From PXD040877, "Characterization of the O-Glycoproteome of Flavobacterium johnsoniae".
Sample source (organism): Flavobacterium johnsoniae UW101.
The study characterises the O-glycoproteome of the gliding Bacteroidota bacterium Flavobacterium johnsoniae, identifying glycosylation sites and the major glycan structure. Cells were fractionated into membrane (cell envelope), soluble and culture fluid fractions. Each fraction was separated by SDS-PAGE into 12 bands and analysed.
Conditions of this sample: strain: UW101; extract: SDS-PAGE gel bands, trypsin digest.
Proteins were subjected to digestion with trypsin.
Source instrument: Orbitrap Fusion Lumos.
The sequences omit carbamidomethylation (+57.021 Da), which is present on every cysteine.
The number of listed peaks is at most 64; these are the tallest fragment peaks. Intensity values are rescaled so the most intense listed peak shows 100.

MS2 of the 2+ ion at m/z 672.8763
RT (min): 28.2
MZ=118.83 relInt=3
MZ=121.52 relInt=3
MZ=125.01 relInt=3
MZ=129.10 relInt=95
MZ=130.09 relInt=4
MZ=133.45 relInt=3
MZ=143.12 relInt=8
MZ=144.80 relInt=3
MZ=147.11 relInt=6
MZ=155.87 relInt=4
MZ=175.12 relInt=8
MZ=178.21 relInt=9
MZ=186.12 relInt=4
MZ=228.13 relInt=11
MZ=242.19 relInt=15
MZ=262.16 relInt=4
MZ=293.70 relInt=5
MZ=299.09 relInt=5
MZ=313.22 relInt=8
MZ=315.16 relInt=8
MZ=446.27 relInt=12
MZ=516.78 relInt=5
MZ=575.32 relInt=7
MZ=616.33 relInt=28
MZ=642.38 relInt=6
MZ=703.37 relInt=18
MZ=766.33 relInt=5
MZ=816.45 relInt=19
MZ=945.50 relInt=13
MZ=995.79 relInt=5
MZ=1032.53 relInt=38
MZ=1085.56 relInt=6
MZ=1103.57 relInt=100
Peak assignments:
175.12 y1
446.27 y4
575.32 y5
703.37 y6
816.45 y7
945.50 y8
1032.53 y9
1103.57 y10
616.33 y11++
242.19 b2
313.22 b3
642.38 b6
1085.56 y10-H2O
Peptide: IKASELQEAVTR
Certainty: near certain, 99%
Modifications: none
Molecular formula: C57H101N17O20
Calculated monoisotopic mass: 1343.7409 Da
Bond coverage: 9 of 11
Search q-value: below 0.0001
Species: Flavobacterium johnsoniae
Neutral mass: 1343.738 Da
Residues whose order the peaks leave open: A9-T11